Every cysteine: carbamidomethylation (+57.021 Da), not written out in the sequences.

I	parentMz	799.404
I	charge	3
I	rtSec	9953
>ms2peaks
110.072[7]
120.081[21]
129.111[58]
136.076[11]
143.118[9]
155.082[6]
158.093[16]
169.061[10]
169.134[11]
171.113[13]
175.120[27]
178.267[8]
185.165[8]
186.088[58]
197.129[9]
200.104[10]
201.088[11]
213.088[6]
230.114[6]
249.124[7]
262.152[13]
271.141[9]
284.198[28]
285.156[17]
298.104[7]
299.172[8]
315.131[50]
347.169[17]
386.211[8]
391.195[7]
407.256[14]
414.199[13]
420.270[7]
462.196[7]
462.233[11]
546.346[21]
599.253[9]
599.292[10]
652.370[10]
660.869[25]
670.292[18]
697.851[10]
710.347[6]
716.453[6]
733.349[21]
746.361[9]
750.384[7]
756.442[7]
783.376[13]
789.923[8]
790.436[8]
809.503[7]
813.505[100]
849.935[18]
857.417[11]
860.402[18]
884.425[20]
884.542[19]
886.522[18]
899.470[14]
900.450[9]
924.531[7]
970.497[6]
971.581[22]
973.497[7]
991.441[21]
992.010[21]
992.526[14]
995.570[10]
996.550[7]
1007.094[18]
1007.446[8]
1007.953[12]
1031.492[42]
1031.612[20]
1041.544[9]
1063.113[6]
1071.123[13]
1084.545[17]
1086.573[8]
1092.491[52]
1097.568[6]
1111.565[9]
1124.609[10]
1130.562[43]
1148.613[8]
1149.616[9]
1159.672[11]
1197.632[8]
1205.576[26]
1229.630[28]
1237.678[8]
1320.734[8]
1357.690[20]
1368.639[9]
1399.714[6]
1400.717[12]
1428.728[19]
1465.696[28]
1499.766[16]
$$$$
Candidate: NAEVGQVAQAAQVVFTLAHDGDR
Match confidence: 99%
Other candidates: nothing close
Monoisotopic mass: 2395.1880 Da | Share of listed intensity explained: 36% | Cleavages seen: 18 of 22 | Source protein: Probable protein secretion protein, HlyD family (RHE_PF00286, Q2JZ10) | Precursor neutral mass: 2395.190 Da
Matched peaks: 110.072 = immonium H, 120.081 = immonium F, 158.093 = a(2), 169.061 = b(2)-NH3, 175.120 = y(1), 186.088 = b(2), 271.141 = int. AQA, 285.156 = int. VGQ, 298.104 = b(3)-NH3, 299.172 = int. QVA, 315.131 = b(3), 347.169 = y(3), 414.199 = b(4), 462.196 = y(4), 599.253 = y(5), 670.292 = y(6), 750.384 = y(14)^2+, 783.376 = y(7), 849.935 = y(16)^2+, 884.425 = y(8), 899.470 = y(17)^2+, 992.010 = y(19)^2+, 1031.492 = y(9), 1041.544 = y(20)^2+, 1130.562 = y(10), 1229.630 = y(11), 1357.690 = y(12), 1428.728 = y(13), 1499.766 = y(14)

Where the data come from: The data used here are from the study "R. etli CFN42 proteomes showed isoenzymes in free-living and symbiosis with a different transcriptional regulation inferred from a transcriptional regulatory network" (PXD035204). Source species: Rhizobium etli CFN 42. The digestion used trypsin. Fragmentation by HCD; spectra measured on LTQ.